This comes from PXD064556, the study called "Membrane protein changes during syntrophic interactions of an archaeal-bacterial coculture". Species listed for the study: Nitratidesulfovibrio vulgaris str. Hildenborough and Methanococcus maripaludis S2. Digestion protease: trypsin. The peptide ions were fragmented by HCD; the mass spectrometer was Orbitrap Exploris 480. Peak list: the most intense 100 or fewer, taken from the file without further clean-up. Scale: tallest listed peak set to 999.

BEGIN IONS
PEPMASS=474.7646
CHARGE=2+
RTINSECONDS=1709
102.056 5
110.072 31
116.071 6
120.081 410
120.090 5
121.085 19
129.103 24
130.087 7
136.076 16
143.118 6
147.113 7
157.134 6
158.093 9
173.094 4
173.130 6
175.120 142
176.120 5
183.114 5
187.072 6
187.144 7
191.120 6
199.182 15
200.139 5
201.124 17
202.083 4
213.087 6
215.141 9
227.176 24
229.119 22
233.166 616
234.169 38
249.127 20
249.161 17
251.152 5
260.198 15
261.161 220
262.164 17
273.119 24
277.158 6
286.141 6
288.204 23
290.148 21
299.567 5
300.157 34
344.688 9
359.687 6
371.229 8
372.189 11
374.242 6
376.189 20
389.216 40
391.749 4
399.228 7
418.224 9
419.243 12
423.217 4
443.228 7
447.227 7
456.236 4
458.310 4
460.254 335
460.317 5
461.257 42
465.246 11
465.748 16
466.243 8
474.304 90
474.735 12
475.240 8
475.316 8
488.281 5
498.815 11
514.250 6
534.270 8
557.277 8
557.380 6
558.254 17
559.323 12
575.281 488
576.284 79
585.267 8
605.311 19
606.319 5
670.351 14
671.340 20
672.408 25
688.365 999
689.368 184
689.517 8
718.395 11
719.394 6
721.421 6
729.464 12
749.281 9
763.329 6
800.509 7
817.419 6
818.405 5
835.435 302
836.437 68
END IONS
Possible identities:
  LFLDAVDR | high, 99%
Formula: C43H69N11O13
Explained intensity: 86%
Backbone bonds with an ion: 7 of 7
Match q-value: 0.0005
Source protein: Arginine biosynthesis bifunctional protein ArgJ (argJ, P62060)
Protein positions: 201-208
Neutral mass: 947.515 Da
Assigned peaks: 175.120: y1 +R; 290.148: y2 +D; 389.216: y3 +V; 460.254: y4 +A; 575.281: y5 +D; 688.365: y6 +L; 344.688: y6²⁺; 835.435: y7 +F; 418.224: y7²⁺; 261.161: b2 +LF; 374.242: b3 +L; 158.093: y1-NH3; 273.119: y2-NH3; 372.189: y3-NH3; 443.228: y4-NH3; 558.254: y5-NH3; 670.351: y6-H2O; 671.340: y6-NH3; 817.419: y7-H2O; 818.405: y7-NH3; 233.166: a2; 187.072: int. DA; 201.124: int. LD-CO; 229.119: int. LD; 286.141: int. DAV; 300.157: int. LDA; 376.189: int. FLD; 399.228: int. LDAV; 447.227: int. FLDA; 120.081: Imm-F; 121.085: Imm-F isotope; 234.169: a2 isotope; 262.164: b2 isotope; 461.257: y4 isotope; 576.284: y5 isotope; 689.368: y6 isotope; 836.437: y7 isotope